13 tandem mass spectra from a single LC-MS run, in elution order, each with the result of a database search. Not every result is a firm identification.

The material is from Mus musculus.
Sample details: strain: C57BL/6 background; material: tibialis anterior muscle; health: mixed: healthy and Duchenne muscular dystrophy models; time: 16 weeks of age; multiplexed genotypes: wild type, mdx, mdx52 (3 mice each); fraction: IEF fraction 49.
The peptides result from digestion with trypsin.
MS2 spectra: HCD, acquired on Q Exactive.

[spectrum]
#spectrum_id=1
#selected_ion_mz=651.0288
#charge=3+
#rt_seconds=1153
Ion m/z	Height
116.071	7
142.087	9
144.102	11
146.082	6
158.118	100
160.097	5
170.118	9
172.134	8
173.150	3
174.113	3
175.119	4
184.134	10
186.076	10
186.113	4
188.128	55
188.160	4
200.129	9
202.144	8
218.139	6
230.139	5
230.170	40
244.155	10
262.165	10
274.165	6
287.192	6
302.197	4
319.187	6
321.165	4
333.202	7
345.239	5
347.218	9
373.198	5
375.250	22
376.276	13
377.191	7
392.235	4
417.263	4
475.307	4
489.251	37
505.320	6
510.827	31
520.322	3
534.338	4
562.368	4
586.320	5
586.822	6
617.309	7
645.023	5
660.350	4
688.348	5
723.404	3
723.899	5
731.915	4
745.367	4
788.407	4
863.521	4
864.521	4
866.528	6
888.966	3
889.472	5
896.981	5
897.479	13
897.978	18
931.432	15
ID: [TMT6plex]-GSDQAGADASK[TMT6plex]EK[TMT6plex], 0.99
Cleavages seen: 9 of 12; Organism: Mus musculus
Assigned peaks: y1 +K[TMT6plex] = 376.276, y2 +E = 505.320, y4^2 +SK[TMT6plex] = 475.307, y5^2 +A = 510.827, y10^2 = 731.915, b1 +[TMT6plex]-G = 287.192, b3 +SD = 489.251, b4 +Q = 617.309, b5 +A = 688.348, b6 +G = 745.367, b8 +AD = 931.432, b12^2 = 788.407, y2-H2O^2 = 244.155, y10-NH3^2 = 723.404, a5 = 660.350, p-H2O^3 = 645.023, cleaved tag = 230.170, y10-NH3^2+i = 723.899

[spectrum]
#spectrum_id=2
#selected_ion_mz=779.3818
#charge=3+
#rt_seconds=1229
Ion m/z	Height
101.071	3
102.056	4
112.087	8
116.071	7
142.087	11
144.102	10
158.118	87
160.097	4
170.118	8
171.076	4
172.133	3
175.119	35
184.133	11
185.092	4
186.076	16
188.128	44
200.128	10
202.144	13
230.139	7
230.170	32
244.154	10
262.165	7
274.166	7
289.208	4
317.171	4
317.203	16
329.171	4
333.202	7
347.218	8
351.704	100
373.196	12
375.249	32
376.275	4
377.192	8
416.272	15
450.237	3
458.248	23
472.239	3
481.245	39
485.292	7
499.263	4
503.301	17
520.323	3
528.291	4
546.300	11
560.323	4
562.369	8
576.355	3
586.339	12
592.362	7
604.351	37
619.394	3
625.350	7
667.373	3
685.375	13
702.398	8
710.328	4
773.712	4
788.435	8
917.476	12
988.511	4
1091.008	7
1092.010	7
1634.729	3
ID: [TMT6plex]-SVSTPSEAGSQDSGDGAVGSRR, 0.90
Cleavages seen: 10 of 21; Organism: Mus musculus
Assigned peaks: y1 +R = 175.119, y7 = 702.398, y7^2 = 351.704, y10^2 +SGD = 481.245, y15^2 = 710.328, b1 +[TMT6plex]-S = 317.203, b2 +V = 416.272, b3 +S = 503.301, b4 +T = 604.351, b6 +PS = 788.435, b7 +E = 917.476, b8 +A = 988.511, b15 = 1634.729, y4-NH3 = 458.248, y7-NH3 = 685.375, y10-H2O^2 = 472.239, b3-H2O = 485.292, b4-H2O = 586.339, a1 = 289.208, a4 = 576.355, p-NH3^3 = 773.712, internal-PS = 185.092, imm(Q) = 101.071, imm(E) = 102.056, imm(R-NH3) = 112.087, cleaved tag = 230.170

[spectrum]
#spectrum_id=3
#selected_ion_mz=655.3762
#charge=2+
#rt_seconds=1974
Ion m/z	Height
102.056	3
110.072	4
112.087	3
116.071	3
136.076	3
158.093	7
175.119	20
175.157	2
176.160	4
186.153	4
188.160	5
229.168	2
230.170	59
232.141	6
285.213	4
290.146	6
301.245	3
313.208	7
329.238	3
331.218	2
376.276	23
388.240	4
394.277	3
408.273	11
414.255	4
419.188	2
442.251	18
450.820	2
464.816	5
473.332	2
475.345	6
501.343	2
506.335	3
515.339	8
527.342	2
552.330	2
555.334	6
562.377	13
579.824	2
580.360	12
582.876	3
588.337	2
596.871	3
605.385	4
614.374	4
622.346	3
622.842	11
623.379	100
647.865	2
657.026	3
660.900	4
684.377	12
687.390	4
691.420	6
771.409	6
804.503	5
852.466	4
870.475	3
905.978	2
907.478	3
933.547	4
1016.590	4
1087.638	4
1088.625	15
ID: [TMT6plex]-M[Oxidation]ELESVK[TMT6plex], 0.90
Cleavages seen: 6 of 6; Organism: Mus musculus
Assigned peaks: y1 +K[TMT6plex] = 376.276, y2 +V = 475.345, y3 +S = 562.377, y4 +E = 691.420, y5 +L = 804.503, y6 +E = 933.547, b2-CH4SO = 442.251, b3-CH4SO = 555.334, b4-CH4SO = 684.377, b5-CH4SO = 771.409, b6-CH4SO = 870.475, p-CH4SO^2 = 623.379, imm(E) = 102.056, cleaved tag = 230.170

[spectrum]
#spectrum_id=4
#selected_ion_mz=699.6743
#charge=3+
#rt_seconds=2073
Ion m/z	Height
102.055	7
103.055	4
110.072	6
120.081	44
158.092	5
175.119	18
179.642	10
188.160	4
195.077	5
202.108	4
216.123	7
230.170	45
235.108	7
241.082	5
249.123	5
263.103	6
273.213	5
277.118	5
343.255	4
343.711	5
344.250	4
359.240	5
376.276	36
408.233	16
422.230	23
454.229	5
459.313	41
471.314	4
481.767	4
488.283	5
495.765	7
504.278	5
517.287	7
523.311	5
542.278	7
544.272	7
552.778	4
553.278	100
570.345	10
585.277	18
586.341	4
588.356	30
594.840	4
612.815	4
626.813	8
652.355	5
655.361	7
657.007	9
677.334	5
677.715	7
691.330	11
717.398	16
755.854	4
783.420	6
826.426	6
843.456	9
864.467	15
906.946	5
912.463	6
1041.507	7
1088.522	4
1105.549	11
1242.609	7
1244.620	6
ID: [TMT6plex]-RM[Oxidation]TGSEFDFEEM[Oxidation]K[TMT6plex], 0.90
Cleavages seen: 5 of 12; Organism: Mus musculus
Assigned peaks: y1 +K[TMT6plex] = 376.276, y2 +M[Oxidation] = 523.311, y3 +E = 652.355, b6^2 = 454.229, b8^2 +FD = 585.277, y2-CH4SO = 459.313, y3-CH4SO = 588.356, y4-CH4SO = 717.398, y5-CH4SO = 864.467, b6-CH4SO = 843.456, b8-CH4SO = 1105.549, imm(E) = 102.055, imm(F) = 120.081, cleaved tag = 230.170

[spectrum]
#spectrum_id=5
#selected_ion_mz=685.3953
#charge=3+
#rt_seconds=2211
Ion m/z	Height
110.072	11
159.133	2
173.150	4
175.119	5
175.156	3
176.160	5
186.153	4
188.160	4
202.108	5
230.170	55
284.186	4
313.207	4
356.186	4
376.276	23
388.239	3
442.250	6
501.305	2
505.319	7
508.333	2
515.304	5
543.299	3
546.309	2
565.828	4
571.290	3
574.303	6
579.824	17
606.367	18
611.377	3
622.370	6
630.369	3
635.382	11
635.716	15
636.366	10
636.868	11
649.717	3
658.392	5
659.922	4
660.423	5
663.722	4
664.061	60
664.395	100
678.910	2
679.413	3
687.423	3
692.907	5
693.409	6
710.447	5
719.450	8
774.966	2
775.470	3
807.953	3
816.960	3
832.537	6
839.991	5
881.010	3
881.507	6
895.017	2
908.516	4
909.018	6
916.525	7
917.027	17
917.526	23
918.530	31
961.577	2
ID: [TMT6plex]-M[Oxidation]EETK[TMT6plex]ELITEK[TMT6plex], 0.90
Cleavages seen: 9 of 10; Organism: Mus musculus
Assigned peaks: y1 +K[TMT6plex] = 376.276, y2 +E = 505.319, y3 +T = 606.367, y4 +I = 719.450, y5 +L = 832.537, y6 +E = 961.577, y7^2 +K[TMT6plex] = 659.922, y8^2 +T = 710.447, y9^2 +E = 774.966, b2-CH4SO = 442.250, b3-CH4SO = 571.290, p-CH4SO^3 = 664.061, cleaved tag = 230.170, y7^2+i = 660.423, p-CH4SO^3+i = 664.395, y9^2+i = 775.470

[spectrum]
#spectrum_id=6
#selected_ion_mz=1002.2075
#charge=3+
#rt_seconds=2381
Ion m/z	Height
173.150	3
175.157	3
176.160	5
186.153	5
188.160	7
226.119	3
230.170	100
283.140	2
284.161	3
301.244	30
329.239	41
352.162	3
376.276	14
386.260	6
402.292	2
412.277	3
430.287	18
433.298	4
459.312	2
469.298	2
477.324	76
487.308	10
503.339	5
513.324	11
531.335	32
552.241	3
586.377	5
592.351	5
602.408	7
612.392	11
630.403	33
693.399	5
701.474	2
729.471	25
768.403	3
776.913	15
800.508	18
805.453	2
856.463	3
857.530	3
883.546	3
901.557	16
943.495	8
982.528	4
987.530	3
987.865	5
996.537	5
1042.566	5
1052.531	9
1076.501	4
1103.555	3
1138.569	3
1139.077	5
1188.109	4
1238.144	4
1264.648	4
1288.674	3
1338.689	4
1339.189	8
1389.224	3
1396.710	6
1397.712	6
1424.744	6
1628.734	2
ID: [TMT6plex]-VTTVVATPGQGPDRPQEVSYTDTK[TMT6plex], 0.99
Cleavages seen: 16 of 23; Organism: Mus musculus
Assigned peaks: y1 +K[TMT6plex] = 376.276, y2 +T = 477.324, y3 +D = 592.351, y4 +T = 693.399, y5 +Y = 856.463, y6 +S = 943.495, y7 +V = 1042.566, y10 +PQE = 1396.710, y11^2 +R = 776.913, y17^2 = 1052.531, y19^2 +AT = 1138.569, y20^2 +V = 1188.109, y23^2 +TTV = 1338.689, b1 +[TMT6plex]-V = 329.239, b2 +T = 430.287, b3 +T = 531.335, b4 +V = 630.403, b5 +V = 729.471, b6 +A = 800.508, b7 +T = 901.557, b22^2 = 1264.648, y2-H2O = 459.312, y11-NH3^2 = 768.403, b2-H2O = 412.277, b3-H2O = 513.324, b4-H2O = 612.392, b7-H2O = 883.546, a1 = 301.244, a2 = 402.292, a3 = 503.339, a4 = 602.408, a5 = 701.474, p-NH3^3 = 996.537, internal-PQ = 226.119, internal-PGQ = 283.140, internal-PGQGPD = 552.241, cleaved tag = 230.170, y19^2+i = 1139.077, y23^2+i = 1339.189, y10+i = 1397.712

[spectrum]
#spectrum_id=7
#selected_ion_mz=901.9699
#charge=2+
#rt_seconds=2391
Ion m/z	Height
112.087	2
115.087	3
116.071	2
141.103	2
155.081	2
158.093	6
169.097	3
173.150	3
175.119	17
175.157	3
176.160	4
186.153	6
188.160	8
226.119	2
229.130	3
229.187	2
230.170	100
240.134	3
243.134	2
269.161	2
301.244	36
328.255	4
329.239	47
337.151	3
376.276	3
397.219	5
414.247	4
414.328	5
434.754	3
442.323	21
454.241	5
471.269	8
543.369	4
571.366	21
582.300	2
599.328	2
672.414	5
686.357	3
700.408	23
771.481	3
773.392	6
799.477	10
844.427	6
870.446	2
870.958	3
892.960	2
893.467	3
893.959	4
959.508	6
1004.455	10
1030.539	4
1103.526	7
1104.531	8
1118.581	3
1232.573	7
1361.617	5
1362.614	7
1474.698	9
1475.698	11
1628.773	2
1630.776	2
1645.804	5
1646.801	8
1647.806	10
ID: [TMT6plex]-VLEEVC[Carbamidomethyl]ASSQGPAAR, 0.99
Cleavages seen: 12 of 14; Organism: Mus musculus
Assigned peaks: y1 +R = 175.119, y4 +PAA = 414.247, y5 +G = 471.269, y6 +Q = 599.328, y7 +S = 686.357, y8 +S = 773.392, y9 +A = 844.427, y10 +C[Carbamidomethyl] = 1004.455, y11 +V = 1103.526, y12 +E = 1232.573, y13 +E = 1361.617, y14 +L = 1474.698, b1 +[TMT6plex]-V = 329.239, b2 +L = 442.323, b3 +E = 571.366, b4 +E = 700.408, b5 +V = 799.477, b6 +C[Carbamidomethyl] = 959.508, b7 +A = 1030.539, y1-NH3 = 158.093, y2-NH3 = 229.130, y4-NH3 = 397.219, y5-NH3 = 454.241, y6-NH3 = 582.300, a1 = 301.244, a2 = 414.328, a3 = 543.369, a4 = 672.414, a5 = 771.481, p-H2O^2 = 892.960, internal-PA-CO = 141.103, internal-GP = 155.081, internal-PA = 169.097, internal-GPA = 226.119, internal-PAA = 240.134, internal-LE = 243.134, imm(R-NH3) = 112.087, cleaved tag = 230.170, p-H2O^2+i = 893.467, y11+i = 1104.531, y13+i = 1362.614, y14+i = 1475.698

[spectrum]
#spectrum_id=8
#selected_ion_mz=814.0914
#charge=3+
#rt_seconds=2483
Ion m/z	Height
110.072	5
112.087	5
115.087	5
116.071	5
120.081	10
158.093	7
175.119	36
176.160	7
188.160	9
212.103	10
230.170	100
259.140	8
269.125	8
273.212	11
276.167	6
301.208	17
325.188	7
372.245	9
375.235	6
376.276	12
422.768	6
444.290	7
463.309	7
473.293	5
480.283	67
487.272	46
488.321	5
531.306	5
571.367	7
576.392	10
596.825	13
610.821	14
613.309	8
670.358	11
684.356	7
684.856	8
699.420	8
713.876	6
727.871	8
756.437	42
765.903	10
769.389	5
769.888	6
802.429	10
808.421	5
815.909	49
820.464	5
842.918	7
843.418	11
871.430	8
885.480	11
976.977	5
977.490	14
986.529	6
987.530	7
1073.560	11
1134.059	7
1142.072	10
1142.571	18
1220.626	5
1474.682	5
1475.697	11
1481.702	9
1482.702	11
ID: [TMT6plex]-AADK[TMT6plex]DTC[Carbamidomethyl]FSTEGPNLVTR, 0.99
Cleavages seen: 15 of 17; Organism: Mus musculus
Assigned peaks: y1 +R = 175.119, y2 +T = 276.167, y3 +V = 375.235, y4 +L = 488.321, y6 +PN = 699.420, y7 +G = 756.437, y8 +E = 885.480, y9 +T = 986.529, y10 +S = 1073.560, y13 +TC[Carbamidomethyl]F = 1481.702, b1 +[TMT6plex]-A = 301.208, b2 +A = 372.245, b3 +D = 487.272, b4^2 +K[TMT6plex] = 422.768, b5^2 +D = 480.283, b7 +TC[Carbamidomethyl] = 1220.626, b7^2 = 610.821, b8^2 +F = 684.356, b9^2 +S = 727.871, b11^2 +TE = 842.918, b12^2 +G = 871.430, b14^2 +PN = 976.977, y1-NH3 = 158.093, y2-NH3 = 259.140, b10-H2O^2 = 769.389, b10-NH3^2 = 769.888, a1 = 273.212, p-NH3^3 = 808.421, internal-PN = 212.103, internal-GPN = 269.125, internal-PNL = 325.188, internal-DK[TMT6plex] = 473.293, imm(R-NH3) = 112.087, imm(F) = 120.081, cleaved tag = 230.170, b8^2+i = 684.856, b11^2+i = 843.418, y9+i = 987.530, y13+i = 1482.702

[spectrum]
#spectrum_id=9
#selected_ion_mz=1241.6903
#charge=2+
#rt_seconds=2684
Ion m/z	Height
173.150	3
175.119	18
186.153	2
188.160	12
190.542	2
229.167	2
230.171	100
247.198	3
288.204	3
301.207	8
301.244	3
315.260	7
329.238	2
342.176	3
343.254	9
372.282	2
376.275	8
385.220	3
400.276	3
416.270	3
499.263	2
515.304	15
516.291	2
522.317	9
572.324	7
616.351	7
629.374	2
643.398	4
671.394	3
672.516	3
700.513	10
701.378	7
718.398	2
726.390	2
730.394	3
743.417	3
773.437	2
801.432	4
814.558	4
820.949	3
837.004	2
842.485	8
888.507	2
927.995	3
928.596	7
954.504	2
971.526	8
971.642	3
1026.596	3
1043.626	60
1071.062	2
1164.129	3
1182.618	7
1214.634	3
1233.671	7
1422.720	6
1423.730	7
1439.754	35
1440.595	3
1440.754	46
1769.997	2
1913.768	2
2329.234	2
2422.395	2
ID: [TMT6plex]-IK[TMT6plex]NNDPELEEVNLNNIR, 0.99
Cleavages seen: 12 of 16; Organism: Mus musculus
Assigned peaks: y1 +R = 175.119, y2 +I = 288.204, y4 +NN = 516.291, y5 +L = 629.374, y6 +N = 743.417, y7 +V = 842.485, y8 +E = 971.526, y12 = 1439.754, b1 +[TMT6plex]-I = 343.254, b2 +K[TMT6plex] = 700.513, b3 +N = 814.558, b4 +N = 928.596, b5 +D = 1043.626, b10^2 = 820.949, y3-NH3 = 385.220, y4-NH3 = 499.263, y6-NH3 = 726.390, y8-NH3 = 954.504, y12-NH3 = 1422.720, b5-NH3 = 1026.596, a1 = 315.260, a2 = 672.516, internal-NLN = 342.176, internal-K[TMT6plex]NND = 701.378, cleaved tag = 230.171, y12-NH3+i = 1423.730, y12+i = 1440.754

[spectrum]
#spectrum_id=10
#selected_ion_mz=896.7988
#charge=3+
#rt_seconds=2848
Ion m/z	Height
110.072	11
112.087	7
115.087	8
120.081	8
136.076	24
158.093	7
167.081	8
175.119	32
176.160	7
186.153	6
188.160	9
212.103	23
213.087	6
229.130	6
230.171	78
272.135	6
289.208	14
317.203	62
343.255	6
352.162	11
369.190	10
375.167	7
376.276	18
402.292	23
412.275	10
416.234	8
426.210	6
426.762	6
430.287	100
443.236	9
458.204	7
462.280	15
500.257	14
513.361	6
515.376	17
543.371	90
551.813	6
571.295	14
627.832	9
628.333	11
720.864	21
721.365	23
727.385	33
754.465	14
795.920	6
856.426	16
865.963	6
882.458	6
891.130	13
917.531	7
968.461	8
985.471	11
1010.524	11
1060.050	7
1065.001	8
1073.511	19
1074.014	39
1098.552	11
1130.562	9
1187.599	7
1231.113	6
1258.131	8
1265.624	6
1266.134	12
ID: [TMT6plex]-SLLPNYTTEGERLEEGVAGGPNR, 0.99
Cleavages seen: 15 of 22; Organism: Mus musculus
Assigned peaks: y1 +R = 175.119, y4 +GPN = 443.236, y5 +G = 500.257, y6 +A = 571.295, y8 +GV = 727.385, y9 +E = 856.426, y10 +E = 985.471, y11 +L = 1098.552, y12^2 +R = 627.832, y14^2 +GE = 720.864, y20^2 = 1073.511, b1 +[TMT6plex]-S = 317.203, b2 +L = 430.287, b3 +L = 543.371, b5 +PN = 754.465, b6 +Y = 917.531, b12^2 = 795.920, y1-NH3 = 158.093, y2-NH3 = 272.135, y3-NH3 = 369.190, y4-NH3 = 426.210, y20-NH3^2 = 1065.001, b2-H2O = 412.275, a1 = 289.208, a2 = 402.292, a3 = 515.376, p-NH3^3 = 891.130, internal-PN = 212.103, internal-PNY = 375.167, imm(R-NH3) = 112.087, imm(Y) = 136.076, cleaved tag = 230.171, y12^2+i = 628.333, y14^2+i = 721.365, y20^2+i = 1074.014

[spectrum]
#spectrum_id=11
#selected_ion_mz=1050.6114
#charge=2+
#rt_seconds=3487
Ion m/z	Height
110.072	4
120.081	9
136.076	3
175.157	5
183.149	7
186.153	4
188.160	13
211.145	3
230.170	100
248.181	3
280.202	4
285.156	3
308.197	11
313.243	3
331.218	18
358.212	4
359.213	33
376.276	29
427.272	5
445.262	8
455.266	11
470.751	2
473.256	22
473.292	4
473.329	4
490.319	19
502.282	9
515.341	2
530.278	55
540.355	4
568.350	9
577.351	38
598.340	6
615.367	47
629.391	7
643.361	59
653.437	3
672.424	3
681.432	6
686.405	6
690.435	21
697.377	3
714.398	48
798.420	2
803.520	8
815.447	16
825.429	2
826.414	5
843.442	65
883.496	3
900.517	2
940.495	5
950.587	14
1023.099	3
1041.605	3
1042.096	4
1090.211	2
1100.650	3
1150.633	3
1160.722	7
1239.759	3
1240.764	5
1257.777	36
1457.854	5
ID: [TMT6plex]-ENGIAEPPIFLLSNK[TMT6plex], 0.70 or [TMT6plex]-ENGIAEPPIFLISNK[TMT6plex], 0.30
These differ only by I and L, which have the same mass.
Assigned peaks (first sequence): y1 +K[TMT6plex] = 376.276, y2 +N = 490.319, y3 +S = 577.351, y4 +L = 690.435, y5 +L = 803.520, y6 +F = 950.587, y8 +PI = 1160.722, y9 +P = 1257.777, y9^2 = 629.391, y11 +AE = 1457.854, b1 +[TMT6plex]-E = 359.213, b2 +N = 473.256, b3 +G = 530.278, b4 +I = 643.361, b5 +A = 714.398, b6 +E = 843.442, b7 +P = 940.495, b9 +PI = 1150.633, y2-NH3 = 473.292, y4-H2O = 672.424, y9-H2O = 1239.759, b5-NH3 = 697.377, b6-H2O = 825.429, b6-NH3 = 826.414, a1 = 331.218, a2 = 445.262, a3 = 502.282, a4 = 615.367, a5 = 686.405, a6 = 815.447, p-H2O^2 = 1041.605, p-NH3^2 = 1042.096, internal-PI-CO = 183.149, internal-PI = 211.145, internal-NGI = 285.156, internal-PPI = 308.197, internal-PIF = 358.212, internal-PPIF = 455.266, internal-PPIFL = 568.350, internal-PPIFLL = 681.432, imm(F) = 120.081, cleaved tag = 230.170

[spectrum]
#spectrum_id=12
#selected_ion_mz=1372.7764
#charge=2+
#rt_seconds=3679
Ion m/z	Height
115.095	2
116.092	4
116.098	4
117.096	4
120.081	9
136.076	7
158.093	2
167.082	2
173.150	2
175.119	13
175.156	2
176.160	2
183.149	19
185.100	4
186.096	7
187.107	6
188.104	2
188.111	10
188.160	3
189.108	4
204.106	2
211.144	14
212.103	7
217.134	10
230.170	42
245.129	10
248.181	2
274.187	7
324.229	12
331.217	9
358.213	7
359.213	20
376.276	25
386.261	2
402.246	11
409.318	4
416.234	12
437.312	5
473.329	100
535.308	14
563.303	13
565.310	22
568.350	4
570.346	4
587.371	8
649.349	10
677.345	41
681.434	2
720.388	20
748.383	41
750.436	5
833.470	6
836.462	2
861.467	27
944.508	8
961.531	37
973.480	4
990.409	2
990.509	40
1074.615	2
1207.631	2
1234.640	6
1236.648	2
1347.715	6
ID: [TMT6plex]-EGFNALEPFLPILIPNYNPK[TMT6plex], 0.99
Cleavages seen: 15 of 19; Organism: Mus musculus
Assigned peaks: y1 +K[TMT6plex] = 376.276, y2 +P = 473.329, y3 +N = 587.371, y4 +Y = 750.436, y6 +PN = 961.531, y7 +I = 1074.615, b1 +[TMT6plex]-E = 359.213, b2 +G = 416.234, b3 +F = 563.303, b4 +N = 677.345, b5 +A = 748.383, b6 +L = 861.467, b7 +E = 990.509, b9 +PF = 1234.640, b10 +L = 1347.715, y3-NH3 = 570.346, y6-NH3 = 944.508, b7-NH3 = 973.480, a1 = 331.217, a3 = 535.308, a4 = 649.349, a5 = 720.388, a6 = 833.470, internal-LP-CO = 183.149, internal-LP = 211.144, internal-PN = 212.103, internal-PF-CO = 217.134, internal-PF = 245.129, internal-LPI = 324.229, internal-PFL = 358.213, internal-LPIL = 437.312, internal-PFLPI = 568.350, internal-PFLPIL = 681.434, imm(F) = 120.081, imm(Y) = 136.076, cleaved tag = 230.170

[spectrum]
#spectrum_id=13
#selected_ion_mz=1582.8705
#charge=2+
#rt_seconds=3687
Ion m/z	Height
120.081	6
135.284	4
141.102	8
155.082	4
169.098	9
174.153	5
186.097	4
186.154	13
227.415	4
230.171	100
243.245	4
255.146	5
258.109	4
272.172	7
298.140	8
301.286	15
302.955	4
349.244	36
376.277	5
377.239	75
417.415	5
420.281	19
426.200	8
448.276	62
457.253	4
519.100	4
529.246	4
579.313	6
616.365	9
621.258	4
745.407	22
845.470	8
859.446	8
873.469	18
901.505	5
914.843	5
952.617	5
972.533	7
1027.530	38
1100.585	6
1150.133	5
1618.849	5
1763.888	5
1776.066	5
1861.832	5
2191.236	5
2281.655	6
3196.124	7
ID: [TMT6plex]-FAPAEQVQGVVVTLLNLEPAPGFTANPR, 0.90
Cleavages seen: 11 of 27; Organism: Mus musculus
Assigned peaks: y2 +PR = 272.172, y4 +AN = 457.253, y8 = 859.446, y10 +PA = 1027.530, b1 +[TMT6plex]-F = 377.239, b2 +A = 448.276, b4 +PA = 616.365, b5 +E = 745.407, b6 +Q = 873.469, b7 +V = 972.533, b8 +Q = 1100.585, y2-NH3 = 255.146, a1 = 349.244, a2 = 420.281, a6 = 845.470, internal-AP-CO = 141.102, internal-PG = 155.082, internal-AP = 169.098, internal-EQ = 258.109, internal-PAE = 298.140, internal-PAEQ = 426.200, imm(F) = 120.081, cleaved tag = 230.171